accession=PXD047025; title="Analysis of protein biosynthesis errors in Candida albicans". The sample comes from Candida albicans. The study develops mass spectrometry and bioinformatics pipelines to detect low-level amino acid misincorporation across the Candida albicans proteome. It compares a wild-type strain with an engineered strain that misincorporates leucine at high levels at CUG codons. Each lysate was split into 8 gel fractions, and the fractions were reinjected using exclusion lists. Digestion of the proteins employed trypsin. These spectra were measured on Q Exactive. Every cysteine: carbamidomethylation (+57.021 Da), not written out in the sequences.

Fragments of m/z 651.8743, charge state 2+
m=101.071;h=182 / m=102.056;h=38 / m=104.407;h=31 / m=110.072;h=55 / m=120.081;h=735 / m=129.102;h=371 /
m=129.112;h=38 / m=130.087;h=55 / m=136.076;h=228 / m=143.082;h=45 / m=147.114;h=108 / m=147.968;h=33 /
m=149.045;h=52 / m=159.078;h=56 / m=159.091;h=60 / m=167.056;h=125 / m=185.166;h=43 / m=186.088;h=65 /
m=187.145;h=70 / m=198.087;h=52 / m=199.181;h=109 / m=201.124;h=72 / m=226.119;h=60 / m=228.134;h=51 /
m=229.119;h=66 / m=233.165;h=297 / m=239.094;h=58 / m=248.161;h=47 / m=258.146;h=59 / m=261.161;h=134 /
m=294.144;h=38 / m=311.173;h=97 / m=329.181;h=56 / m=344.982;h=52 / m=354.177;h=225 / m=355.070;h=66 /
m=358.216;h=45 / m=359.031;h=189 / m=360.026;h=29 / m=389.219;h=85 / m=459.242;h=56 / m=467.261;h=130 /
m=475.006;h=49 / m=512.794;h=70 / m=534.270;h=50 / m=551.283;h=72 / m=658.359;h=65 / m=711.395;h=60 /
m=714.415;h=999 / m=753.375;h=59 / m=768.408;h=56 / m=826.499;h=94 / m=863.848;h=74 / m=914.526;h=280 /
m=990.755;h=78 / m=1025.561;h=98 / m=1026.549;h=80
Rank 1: FLQSLPQQITK
Match confidence: 0.99
Modifications: none | Precursor mass error: -0.2 ppm | Cleavages seen: 5 of 10 | Source protein: prephenate dehydratase (PHA2, A0A1D8PJH8) | Organism: Candida albicans | Observed mass: 1301.734 Da | Residues whose order the peaks leave open: F1-L2, S4-L5, P6-I9
Interpreted peaks: imm Q (101.07), imm F (120.08), y1-H2O+ (129.10), y1-NH3+ (130.09), y1+ (147.11), int(SL) (201.12), int(PQ) (226.12), a2+ (233.17), y2+ (248.16), b2+ (261.16), int(LQS-H2O) (311.17), int(LQS) (329.18), int(PQQ) (354.18), b3+ (389.22), int(LPQQ) (467.26), y9-H2O++ (512.79), y6+ (714.42), y8+ (914.53), y9-NH3+ (1025.56)